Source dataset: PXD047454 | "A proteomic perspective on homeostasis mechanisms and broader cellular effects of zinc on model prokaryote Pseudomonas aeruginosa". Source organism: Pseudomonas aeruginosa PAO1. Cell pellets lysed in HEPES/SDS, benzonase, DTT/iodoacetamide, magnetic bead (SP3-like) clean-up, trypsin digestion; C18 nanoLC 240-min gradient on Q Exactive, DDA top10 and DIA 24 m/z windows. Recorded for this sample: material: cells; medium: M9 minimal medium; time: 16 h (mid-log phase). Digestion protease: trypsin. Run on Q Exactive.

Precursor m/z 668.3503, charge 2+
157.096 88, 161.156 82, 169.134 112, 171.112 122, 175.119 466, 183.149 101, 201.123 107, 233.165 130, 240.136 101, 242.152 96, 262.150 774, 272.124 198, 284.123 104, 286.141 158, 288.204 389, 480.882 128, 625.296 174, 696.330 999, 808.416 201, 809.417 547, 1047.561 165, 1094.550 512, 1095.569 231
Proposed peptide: AAVGDLLAFTDSR, 0.99
Molecular formula: C58H94N16O20 | Cleavages seen: 6 of 12 | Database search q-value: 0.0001 | Source protein: tRNA pseudouridine synthase D (truD, Q9HY04) | Organism: Pseudomonas aeruginosa | Neutral mass: 1334.686 Da | Order taken from the database: A1-V3, G4-L6, F9-D11
Interpreted peaks: 696.330 -> y6; 262.150 -> y2; 809.417 -> y7; 1094.550 -> y10; 175.119 -> y1; 272.124 -> internal VGD; 625.296 -> y5; 286.141 -> internal GDL; 171.112 -> internal AV; 242.152 -> b3; 157.096 -> internal VG